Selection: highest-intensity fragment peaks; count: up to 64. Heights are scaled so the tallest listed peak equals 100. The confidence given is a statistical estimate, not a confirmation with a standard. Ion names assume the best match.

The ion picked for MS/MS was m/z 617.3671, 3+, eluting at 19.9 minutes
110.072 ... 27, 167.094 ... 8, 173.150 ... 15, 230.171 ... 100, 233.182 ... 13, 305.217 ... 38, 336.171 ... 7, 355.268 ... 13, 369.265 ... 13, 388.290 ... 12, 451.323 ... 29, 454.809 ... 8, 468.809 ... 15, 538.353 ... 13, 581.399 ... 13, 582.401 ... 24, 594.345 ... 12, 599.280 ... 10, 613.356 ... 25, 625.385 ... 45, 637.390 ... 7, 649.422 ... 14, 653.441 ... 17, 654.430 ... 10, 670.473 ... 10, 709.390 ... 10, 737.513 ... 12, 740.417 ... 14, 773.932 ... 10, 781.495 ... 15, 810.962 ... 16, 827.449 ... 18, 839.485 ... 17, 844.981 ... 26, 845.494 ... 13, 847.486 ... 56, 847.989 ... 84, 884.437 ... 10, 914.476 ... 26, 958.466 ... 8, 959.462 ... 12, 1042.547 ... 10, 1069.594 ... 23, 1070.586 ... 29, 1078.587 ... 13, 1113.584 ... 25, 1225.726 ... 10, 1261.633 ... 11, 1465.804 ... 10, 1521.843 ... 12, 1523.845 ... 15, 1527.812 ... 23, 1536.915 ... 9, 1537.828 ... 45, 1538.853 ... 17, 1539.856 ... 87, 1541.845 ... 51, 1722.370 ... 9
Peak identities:
- 451.323: y1 +K(tmtpro)
- 538.353: y2 +S
- 625.385: y3 +S
- 740.417: y4 +D
- 827.449: y5 +S
- 914.476: y6 +S
- 1042.547: y7 +Q
- 1113.584: y8 +A
- 737.513: b1 +(tmtpro)-K(tmtpro)
- 369.265: b1++
- 468.809: b3++ +AQ
- 1225.726: b6 +SSD
- 613.356: b6++
- 305.217: intact tag
Top candidate: (tmtpro)-K(tmtpro)AQSSDSSK(tmtpro)
Conf.: 0.99
Modified residues: a TMTpro tag on the N-terminus, a TMTpro tag on K1 and a TMTpro tag on K9 | Monoisotopic mass: 1849.0727 Da | Share of listed intensity explained: 24% | Bond coverage: 8 of 8 | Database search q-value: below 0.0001 | Protein match: Vacuolar protein sorting-associated protein 51 homolog (Vps51, Q3UVL4) | Residues: 637-645 | Taxon: Mus musculus | Observed mass: 1849.079 Da

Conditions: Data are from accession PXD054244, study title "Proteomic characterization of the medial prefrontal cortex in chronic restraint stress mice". The sample was sourced from Mus musculus. Experimental condition: material: medial prefrontal cortex. The peptides come from proteins digested with trypsin. Instrument for these spectra: Orbitrap Fusion Lumos.